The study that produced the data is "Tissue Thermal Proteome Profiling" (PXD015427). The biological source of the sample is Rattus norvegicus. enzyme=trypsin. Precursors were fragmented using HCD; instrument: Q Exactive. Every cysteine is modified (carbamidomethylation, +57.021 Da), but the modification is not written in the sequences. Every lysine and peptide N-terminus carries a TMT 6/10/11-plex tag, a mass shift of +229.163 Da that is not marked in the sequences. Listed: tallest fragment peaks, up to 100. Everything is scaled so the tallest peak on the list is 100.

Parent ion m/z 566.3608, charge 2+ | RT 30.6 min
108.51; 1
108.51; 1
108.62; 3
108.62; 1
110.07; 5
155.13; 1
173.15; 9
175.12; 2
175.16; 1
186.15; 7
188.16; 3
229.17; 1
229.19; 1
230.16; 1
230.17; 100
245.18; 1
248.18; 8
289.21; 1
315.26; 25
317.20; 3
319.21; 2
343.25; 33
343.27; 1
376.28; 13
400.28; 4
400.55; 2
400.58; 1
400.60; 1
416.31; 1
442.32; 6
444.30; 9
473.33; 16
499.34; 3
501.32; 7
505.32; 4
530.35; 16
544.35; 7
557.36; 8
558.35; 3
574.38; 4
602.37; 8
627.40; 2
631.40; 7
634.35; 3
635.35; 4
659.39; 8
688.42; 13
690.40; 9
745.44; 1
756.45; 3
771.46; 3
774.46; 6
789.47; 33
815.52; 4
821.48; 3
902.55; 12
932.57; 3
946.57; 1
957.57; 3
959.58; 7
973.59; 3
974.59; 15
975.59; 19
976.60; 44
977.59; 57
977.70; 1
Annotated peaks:
mz,ion
376.28,y1 +K
473.33,y2 +P
530.35,y3 +G
631.40,y4 +T
688.42,y5 +G
789.47,y6 +T
343.25,b1 +L
444.30,b2 +T
501.32,b3 +G
602.37,b4 +T
659.39,b5 +G
756.45,b6 +P
771.46,y6-H2O
315.26,a1
416.31,a2
574.38,a4
557.36,precursor-H2O++
230.17,tag ion
Call: LTGTGPK, probability 99%
Chemical formula: C45[13C]8H92N10[15N]2O14; Monoisotopic mass: 1130.7065 Da; Mass error: +0.5 ppm; Cleavages seen: 6 of 6; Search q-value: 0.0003; Order not shown by the fragments: none